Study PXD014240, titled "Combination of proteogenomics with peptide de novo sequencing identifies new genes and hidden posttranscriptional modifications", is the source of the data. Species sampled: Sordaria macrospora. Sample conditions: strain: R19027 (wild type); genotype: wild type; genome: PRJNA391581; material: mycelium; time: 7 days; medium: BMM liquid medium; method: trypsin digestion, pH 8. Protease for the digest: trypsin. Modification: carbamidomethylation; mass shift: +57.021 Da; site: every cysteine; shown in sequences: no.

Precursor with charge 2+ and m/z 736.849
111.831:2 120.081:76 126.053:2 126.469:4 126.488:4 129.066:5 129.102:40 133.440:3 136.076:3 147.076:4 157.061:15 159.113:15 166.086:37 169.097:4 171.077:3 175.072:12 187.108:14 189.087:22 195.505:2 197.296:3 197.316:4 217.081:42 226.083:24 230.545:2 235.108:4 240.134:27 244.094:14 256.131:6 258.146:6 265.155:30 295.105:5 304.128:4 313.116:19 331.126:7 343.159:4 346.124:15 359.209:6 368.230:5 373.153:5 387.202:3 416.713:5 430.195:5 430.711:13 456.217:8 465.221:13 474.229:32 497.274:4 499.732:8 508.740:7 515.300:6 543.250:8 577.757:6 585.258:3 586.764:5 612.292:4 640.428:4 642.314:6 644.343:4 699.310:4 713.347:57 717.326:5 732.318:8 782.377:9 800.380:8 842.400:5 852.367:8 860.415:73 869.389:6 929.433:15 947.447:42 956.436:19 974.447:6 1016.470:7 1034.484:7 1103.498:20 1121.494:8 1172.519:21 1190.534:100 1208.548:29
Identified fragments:
166.086: y1 +F
265.155: y2 +V
217.081: b2 +SE
346.124: b3 +E
642.314: b6 +KPA
713.347: b7 +A
860.415: b8 +F
430.711: b8 2+
947.447: b9 +S
1034.484: b10 +S
1208.548: b12 +SS
842.400: b8-H2O
929.433: b9-H2O
465.221: b9-H2O 2+
1016.470: b10-H2O
508.740: b10-H2O 2+
1103.498: b11-H2O
1190.534: b12-H2O
189.087: a2
147.076: int(SS-CO)
157.061: int(SS-H2O)
159.113: int(SV-CO)
169.097: int(PA)
175.072: int(SS)
187.108: int(SV)
235.108: int(FS)
240.134: int(PAA)
258.146: int(EK)
368.230: int(KPAA)
387.202: int(PAAF)
120.081: immonium F
Putative IDs:
#1 SEEKPAAFSSSSVF - 99%
PTMs: none
Formula: C65H97N15O24
Intensity explained: 66%
Bonds covered: 9 of 13
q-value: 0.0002
From protein: RanBD1 domain-containing protein (SMACR_01879, A0A8S8ZYP0)
Taxon: Sordaria macrospora
Specificity: one end was not made by the enzyme